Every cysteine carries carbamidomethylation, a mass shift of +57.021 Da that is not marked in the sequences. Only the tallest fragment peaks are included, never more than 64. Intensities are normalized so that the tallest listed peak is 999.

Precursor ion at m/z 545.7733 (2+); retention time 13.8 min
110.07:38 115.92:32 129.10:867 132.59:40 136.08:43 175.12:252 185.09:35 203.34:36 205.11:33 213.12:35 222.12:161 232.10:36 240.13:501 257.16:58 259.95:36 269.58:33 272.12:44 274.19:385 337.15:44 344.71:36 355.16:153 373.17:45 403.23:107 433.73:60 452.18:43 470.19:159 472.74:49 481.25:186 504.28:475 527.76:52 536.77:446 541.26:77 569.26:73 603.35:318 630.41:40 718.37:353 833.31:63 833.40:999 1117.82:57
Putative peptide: EKDDVTEVR
Match confidence: 99%
Molecular formula: C44H75N13O19
Theoretical neutral mass: 1089.5302 Da
Precursor mass error: +1.7 ppm
Explained intensity: 70%
Neutral mass: 1089.532 Da
Assigned peaks:
110.07 38 unknown
115.92 32 unknown
129.10 867 unknown
132.59 40 unknown
136.08 43 unknown
175.12 252 y1
185.09 35 unknown
203.34 36 unknown
205.11 33 unknown
213.12 35 unknown
222.12 161 unknown
232.10 36 unknown
240.13 501 b2-H2O
257.16 58 y2-NH3
259.95 36 unknown
269.58 33 unknown
272.12 44 unknown
274.19 385 y2
337.15 44 unknown
344.71 36 unknown
355.16 153 b3-H2O
373.17 45 b3
403.23 107 y3
433.73 60 unknown
452.18 43 unknown
470.19 159 b4-H2O
472.74 49 y8-NH3++
481.25 186 y8++
504.28 475 y4
527.76 52 unknown
536.77 446 parent-H2O++
541.26 77 unknown
569.26 73 b5-H2O
603.35 318 y5
630.41 40 unknown
718.37 353 y6
833.31 63 unknown
833.40 999 y7
1117.82 57 unknown

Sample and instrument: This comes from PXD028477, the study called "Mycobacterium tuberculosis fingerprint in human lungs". Organisms in this study: Homo sapiens and Mycobacterium tuberculosis H37Rv. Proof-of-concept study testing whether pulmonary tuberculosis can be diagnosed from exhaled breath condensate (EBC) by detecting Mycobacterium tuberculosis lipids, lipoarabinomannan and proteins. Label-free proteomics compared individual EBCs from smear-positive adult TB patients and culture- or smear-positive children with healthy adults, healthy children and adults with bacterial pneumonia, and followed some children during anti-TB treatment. Recorded for this sample: material: exhaled breath condensate; extract: total protein, trypsin digest. The digesting enzyme was trypsin. Instrument of acquisition: Q Exactive HF-X.